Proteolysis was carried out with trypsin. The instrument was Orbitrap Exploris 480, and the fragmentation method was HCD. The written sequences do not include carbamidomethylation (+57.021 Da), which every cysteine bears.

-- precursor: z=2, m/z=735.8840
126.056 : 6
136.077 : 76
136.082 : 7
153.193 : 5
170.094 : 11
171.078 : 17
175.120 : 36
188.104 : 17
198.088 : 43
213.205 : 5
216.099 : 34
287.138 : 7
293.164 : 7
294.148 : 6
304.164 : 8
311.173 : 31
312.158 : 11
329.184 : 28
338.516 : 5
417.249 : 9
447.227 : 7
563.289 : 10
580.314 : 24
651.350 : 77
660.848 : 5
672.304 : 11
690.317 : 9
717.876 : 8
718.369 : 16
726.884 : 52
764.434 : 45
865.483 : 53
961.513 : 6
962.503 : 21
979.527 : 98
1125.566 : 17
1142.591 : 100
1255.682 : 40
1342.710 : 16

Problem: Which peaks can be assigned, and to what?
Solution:
imm Y	136.08
y1	175.12
a2	188.10
b2-H2O	198.09
b2	216.10
y2-NH3	287.14
y2	304.16
b3-H2O	311.17
b3-NH3	312.16
b3	329.18
y3	417.25
y4-NH3	563.29
y4	580.31
y5	651.35
b6-NH3	690.32
precursor-H2O²⁺	726.88
y6	764.43
y7	865.48
y8-H2O	961.51
y8-NH3	962.50
y8	979.53
y9-NH3	1125.57
y9	1142.59
y10	1255.68
y11	1342.71

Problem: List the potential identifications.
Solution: QSLYNTIAYIER
P(correct): 99%